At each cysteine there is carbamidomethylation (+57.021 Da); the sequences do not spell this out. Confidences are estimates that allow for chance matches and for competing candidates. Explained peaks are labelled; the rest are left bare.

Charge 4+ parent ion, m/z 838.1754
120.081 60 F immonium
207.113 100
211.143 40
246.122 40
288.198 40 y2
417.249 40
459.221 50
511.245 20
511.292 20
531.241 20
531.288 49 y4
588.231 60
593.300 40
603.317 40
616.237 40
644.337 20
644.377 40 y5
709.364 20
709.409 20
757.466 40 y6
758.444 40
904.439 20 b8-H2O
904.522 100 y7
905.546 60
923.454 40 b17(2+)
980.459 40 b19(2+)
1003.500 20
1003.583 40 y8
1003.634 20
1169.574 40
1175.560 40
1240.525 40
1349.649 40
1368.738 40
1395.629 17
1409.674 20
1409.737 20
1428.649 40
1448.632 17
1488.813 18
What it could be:
* VTFLSDCVGPEVEKAVNGGSDGQVFLLENLR [0.90]
Molecular formula: C146H233N39O49S
Share of listed intensity explained: 31%
Backbone bonds with an ion: 8 of 30
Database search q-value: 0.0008
Stretches of unproven order: V1-N17, S20-Q23, E28-N29, L30-R31

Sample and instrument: Sample details: organism: Schwanniomyces etchellsii; strain: CECT 11406; material: yeast cells. Enzymatic digestion was performed using trypsin. Source instrument: TripleTOF 6600+.